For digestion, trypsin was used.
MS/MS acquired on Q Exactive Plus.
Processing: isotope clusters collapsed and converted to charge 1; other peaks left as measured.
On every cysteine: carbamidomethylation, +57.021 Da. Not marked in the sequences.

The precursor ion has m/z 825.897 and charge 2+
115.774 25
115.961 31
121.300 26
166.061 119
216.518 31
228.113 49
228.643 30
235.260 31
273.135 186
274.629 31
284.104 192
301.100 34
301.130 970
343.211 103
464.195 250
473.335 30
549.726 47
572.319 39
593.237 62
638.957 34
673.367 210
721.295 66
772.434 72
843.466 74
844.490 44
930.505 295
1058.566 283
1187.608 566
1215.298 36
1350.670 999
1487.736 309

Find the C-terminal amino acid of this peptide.
Arginine (R)

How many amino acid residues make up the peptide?
It has 14 residues.

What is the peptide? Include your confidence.
YHYEQSAVTTQPAR - very strong

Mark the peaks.
y3 +PAR = 343.21 | y5 +TQ = 572.32 | y6 +T = 673.37 | y7 +V = 772.43 | y8 +A = 843.47 | y9 +S = 930.51 | y10 +Q = 1058.57 | y11 +E = 1187.61 | y12 +Y = 1350.67 | y13 +H = 1487.74 | b2 +YH = 301.13 | b3 +Y = 464.20 | b4 +E = 593.24 | b5 +Q = 721.30 | a2 = 273.14